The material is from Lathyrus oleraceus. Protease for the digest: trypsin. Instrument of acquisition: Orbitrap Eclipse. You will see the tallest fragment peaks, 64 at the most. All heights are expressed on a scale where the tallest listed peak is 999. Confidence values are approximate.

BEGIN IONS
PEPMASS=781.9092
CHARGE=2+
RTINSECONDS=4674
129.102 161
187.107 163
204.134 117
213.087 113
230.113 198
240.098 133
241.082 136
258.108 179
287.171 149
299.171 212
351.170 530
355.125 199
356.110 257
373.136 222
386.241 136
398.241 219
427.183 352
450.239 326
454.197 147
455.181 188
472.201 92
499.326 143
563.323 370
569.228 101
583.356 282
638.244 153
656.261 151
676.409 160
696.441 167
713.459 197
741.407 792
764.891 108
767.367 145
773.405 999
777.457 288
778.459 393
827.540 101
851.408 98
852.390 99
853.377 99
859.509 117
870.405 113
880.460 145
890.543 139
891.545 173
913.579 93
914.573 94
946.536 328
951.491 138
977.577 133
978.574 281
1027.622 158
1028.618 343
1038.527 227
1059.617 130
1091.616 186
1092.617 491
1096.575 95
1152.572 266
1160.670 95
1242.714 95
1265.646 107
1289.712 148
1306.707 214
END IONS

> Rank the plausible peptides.
QEDVNSLTILVM[Oxidation]GK (0.99)

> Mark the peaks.
y1-H2O 129.102, y2-NH3 187.107, y2 204.134, a2 230.113, b2-H2O 240.098, b2-NH3 241.082, b2 258.108, y3-CH4SO 287.171, y3 351.170, b3-H2O 355.125, b3-NH3 356.110, b3 373.136, y4-CH4SO 386.241, y4 450.239, b4-H2O 454.197, b4-NH3 455.181, b4 472.201, y5-CH4SO 499.326, y5 563.323, b5-NH3 569.228, b6-NH3 656.261, y6 676.409, y7-CH4SO 713.459, prec-NH3^2 773.405, y7 777.457, y8 890.543, y9-CH4SO 913.579, y9 977.577, y10-CH4SO 1027.622, y10 1091.616

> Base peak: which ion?
The identity of the m/z 773.405 peak is prec-NH3^2: the whole peptide after loss of ammonia.